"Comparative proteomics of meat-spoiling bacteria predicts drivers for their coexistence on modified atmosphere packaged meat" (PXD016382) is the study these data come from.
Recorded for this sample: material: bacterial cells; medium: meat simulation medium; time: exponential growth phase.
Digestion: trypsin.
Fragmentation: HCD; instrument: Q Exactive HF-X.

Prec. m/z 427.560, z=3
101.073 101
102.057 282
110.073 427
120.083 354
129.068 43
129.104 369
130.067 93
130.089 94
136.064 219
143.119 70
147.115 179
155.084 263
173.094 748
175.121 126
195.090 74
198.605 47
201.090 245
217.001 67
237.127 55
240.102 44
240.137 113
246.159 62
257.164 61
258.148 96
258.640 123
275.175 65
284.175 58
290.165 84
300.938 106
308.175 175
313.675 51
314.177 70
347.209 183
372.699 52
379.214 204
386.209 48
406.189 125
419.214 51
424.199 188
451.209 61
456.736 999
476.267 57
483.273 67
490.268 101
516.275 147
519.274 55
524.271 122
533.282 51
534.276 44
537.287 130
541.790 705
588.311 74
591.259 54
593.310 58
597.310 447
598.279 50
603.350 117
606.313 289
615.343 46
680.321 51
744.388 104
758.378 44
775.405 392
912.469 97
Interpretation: HGQTLFNAQHK
How sure: 99%
Calculated mass: 1279.6422 Da; Bonds covered: 6 of 10; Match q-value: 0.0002
Peak assignments: y1 = 147.12, y2 = 284.18, y4 = 483.27, y6 = 744.39, y6^2+ = 372.70, b2 = 195.09, b4 = 424.20, b5 = 537.29, y1-H2O = 129.10, y1-NH3 = 130.09, b4-H2O = 406.19, b5-H2O = 519.27, int NAQH = 451.21, immonium Q = 101.07, immonium H = 110.07, immonium F = 120.08
Probable co-eluting peptide: AEGIHGDLSQQK, charge 3, m/z 428.22; its peaks: b2 = 201.09, y2 = 275.18, y4 = 490.27, y5 = 603.35, y7 = 775.41, y8 = 912.47